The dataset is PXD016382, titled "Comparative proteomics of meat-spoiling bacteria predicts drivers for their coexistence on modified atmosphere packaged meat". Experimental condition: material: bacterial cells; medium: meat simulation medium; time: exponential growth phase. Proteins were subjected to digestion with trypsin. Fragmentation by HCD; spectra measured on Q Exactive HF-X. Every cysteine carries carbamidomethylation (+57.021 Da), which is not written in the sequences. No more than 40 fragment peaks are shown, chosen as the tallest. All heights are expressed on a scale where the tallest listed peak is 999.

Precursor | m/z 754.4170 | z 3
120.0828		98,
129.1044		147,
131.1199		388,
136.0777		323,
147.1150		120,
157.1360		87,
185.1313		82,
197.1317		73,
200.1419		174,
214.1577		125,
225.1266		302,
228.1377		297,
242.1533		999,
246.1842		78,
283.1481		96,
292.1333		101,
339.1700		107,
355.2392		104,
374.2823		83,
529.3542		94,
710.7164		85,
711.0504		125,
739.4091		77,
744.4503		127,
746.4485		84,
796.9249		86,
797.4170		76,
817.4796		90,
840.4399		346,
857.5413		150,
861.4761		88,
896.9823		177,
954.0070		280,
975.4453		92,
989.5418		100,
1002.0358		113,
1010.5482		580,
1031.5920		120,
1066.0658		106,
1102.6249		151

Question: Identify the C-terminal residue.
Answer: Lysine (K)

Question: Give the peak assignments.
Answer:
- immonium F, 120.0828
- y1-H2O, 129.1044
- y1, 147.1150
- internal LN-CO, 200.1419
- a2, 214.1577
- b2-NH3, 225.1266
- internal LN, 228.1377
- b2, 242.1533
- y2, 246.1842
- b3, 355.2392
- y3, 374.2823
- y12^2+, 739.4091
- y6, 746.4485
- y13^2+, 796.9249
- y14^2+, 840.4399
- y7, 861.4761
- y15^2+, 896.9823
- y16^2+, 954.0070
- y8, 989.5418
- y17-NH3^2+, 1002.0358
- y17^2+, 1010.5482
- y18-NH3^2+, 1066.0658
- y9, 1102.6249

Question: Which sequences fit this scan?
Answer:
1. IQLNLSDFDILQDEKDKVK (99%)

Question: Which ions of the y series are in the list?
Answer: y1, y2, y3, y6, y7, y8, y9, y12, y13, y14, y15, y16 and y17.

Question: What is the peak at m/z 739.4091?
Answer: m/z: 739.4091 | Ion: y12^2+ | Description: the last 12 residues (FDILQDEKDKVK), charge 2+